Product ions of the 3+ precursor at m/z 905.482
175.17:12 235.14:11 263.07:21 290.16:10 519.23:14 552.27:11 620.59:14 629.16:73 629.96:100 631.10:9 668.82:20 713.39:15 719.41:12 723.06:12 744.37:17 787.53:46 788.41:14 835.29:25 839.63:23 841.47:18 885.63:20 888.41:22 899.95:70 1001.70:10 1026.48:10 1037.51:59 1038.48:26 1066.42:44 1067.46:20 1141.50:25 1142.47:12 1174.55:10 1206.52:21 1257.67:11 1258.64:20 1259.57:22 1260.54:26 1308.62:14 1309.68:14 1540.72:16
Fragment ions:
- 629.16: b5+
- 1037.51: y10+
- 787.53: y15++
- 1038.48: y10+ 13C
- 1141.50: b10+
- 839.63: b15++
- 888.41: b16++
- 841.47: y8+
- 1540.72: b14+
- 713.39: y7+
- 519.23: y10++ or y15-H2O+++
- 1142.47: b10+ 13C
- 175.17: y1+
- 1174.55: y11+
- 1001.70: b18++
- 1026.48: b9+
Top hit: RNMINVALNN(deam)GTLQHPVKGVHTGSR, 85%; other, 15%
Modified residues: deamidation on N10 | Elemental formula: C114H192N40O35S | Calculated mass: 2713.4194 Da | Share of listed intensity explained: 41% | Order taken from the database: R1-N5, V6-N9, G11-Q14, G19-S24

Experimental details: The peptides result from digestion with trypsin. MS/MS on Orbitrap Fusion, fragmentation by HCD. MS2 resolution: low (0.5 m/z tolerance).